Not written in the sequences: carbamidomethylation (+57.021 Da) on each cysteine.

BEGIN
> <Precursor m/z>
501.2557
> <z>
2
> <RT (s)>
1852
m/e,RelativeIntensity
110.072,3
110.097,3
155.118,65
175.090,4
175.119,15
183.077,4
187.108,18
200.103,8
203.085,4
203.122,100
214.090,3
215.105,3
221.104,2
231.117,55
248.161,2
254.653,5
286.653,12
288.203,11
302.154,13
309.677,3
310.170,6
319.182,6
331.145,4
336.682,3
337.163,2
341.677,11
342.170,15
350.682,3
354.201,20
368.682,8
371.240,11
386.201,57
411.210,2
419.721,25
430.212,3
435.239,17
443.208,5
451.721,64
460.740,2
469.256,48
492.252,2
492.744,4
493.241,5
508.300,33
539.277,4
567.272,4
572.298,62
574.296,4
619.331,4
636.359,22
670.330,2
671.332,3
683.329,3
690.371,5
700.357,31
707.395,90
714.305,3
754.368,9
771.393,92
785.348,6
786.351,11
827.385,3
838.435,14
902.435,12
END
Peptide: VMAQHM(+15.99)IR
Confidence: 0.99
Mods: oxidation on M6
Molecular formula: C41H72N14O11S2
Calculated mass: 1000.4946 Da
Error: +2.2 ppm
Share of listed intensity explained: 84%
Protein match: Large proline-rich protein BAG6 (BAG6, P46379)
Observed mass: 1000.497 Da
Assignments: 175.119 = y1; 288.203 = y2; 435.239 = y3; 572.298 = y4; 286.653 = y4^2; 700.357 = y5; 350.682 = y5^2; 771.393 = y6; 386.201 = y6^2; 902.435 = y7; 451.721 = y7^2; 231.117 = b2; 302.154 = b3; 430.212 = b4; 567.272 = b5; 714.305 = b6; 827.385 = b7; 371.240 = y3-CH4SO; 508.300 = y4-CH4SO; 254.653 = y4-CH4SO^2; 636.359 = y5-CH4SO; 683.329 = y5-NH3; 342.170 = y5-NH3^2; 707.395 = y6-CH4SO; 754.368 = y6-NH3; 354.201 = y6-CH4SO^2; 838.435 = y7-CH4SO; 419.721 = y7-CH4SO^2; 443.208 = y7-NH3^2; 203.122 = a2; 539.277 = a5; 469.256 = p-CH4SO^2; 492.252 = p-H2O^2; 492.744 = p-NH3^2; 175.090 = internal MA-CO; 200.103 = internal AQ; 203.085 = internal MA; 331.145 = internal MAQ; 337.163 = internal AQH; 110.072 = imm H; 493.241 = p-NH3^2+i

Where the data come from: Species sampled: Homo sapiens. Ion dissociation was performed by HCD.